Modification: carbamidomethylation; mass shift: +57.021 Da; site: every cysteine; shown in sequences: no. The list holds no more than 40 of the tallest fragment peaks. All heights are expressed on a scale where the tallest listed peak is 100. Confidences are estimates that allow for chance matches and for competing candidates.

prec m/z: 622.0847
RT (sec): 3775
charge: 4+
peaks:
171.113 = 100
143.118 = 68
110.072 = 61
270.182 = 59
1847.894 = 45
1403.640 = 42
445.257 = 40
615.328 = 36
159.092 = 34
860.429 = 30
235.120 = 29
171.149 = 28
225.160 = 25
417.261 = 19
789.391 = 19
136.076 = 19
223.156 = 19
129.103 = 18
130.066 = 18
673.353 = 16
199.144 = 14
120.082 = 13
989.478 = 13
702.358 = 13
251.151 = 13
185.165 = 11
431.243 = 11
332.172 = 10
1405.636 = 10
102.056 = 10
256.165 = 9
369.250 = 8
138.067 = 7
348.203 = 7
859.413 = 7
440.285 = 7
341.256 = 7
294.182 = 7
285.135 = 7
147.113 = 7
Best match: VAVVGLVPPHIPMWEASSPSHFK
Estimated confidence: 99%
Modified residues: none
Molecular formula: C117H177N29O29S
Calculated monoisotopic mass: 2484.2988 Da
Share of listed intensity explained: 86%
Backbone bonds with an ion: 13 of 22
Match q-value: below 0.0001
Protein match: 5'-nucleotidase, C-terminal domain protein (Modular protein) (FUT82_02800, A0A0B7GW18)
Protein positions: 200-222
Neutral mass: 2484.310 Da
Order not fixed by the main ion series: V1-A2, G5-V7, P8-I11, P12-W14, P19-S20
Annotated peaks:
102.06 → imm. E
110.07 → imm. H
120.08 → imm. F
129.10 → y1-H2O
143.12 → a2
147.11 → y1
159.09 → imm. W
171.11 → b2
171.15 → internal-VV-CO
199.14 → internal-VV
223.16 → internal-HI-CO
235.12 → internal-PH
251.15 → internal-HI
256.17 → internal-VVG
270.18 → b3
285.14 → internal-HF
294.18 → y2
332.17 → internal-PPH
341.26 → a4
348.20 → internal-PHI
369.25 → b4
431.24 → y3
445.26 → internal-PPHI
615.33 → y5
673.35 → internal-PPHIPM
702.36 → y6
789.39 → y7
860.43 → y8
989.48 → y9
1403.64 → y12
1847.89 → y16

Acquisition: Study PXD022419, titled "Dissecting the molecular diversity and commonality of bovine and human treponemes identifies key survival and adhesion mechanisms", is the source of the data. Experimental condition: material: cell pellet. Enzyme used for proteolysis: trypsin. The instrument was Q Exactive.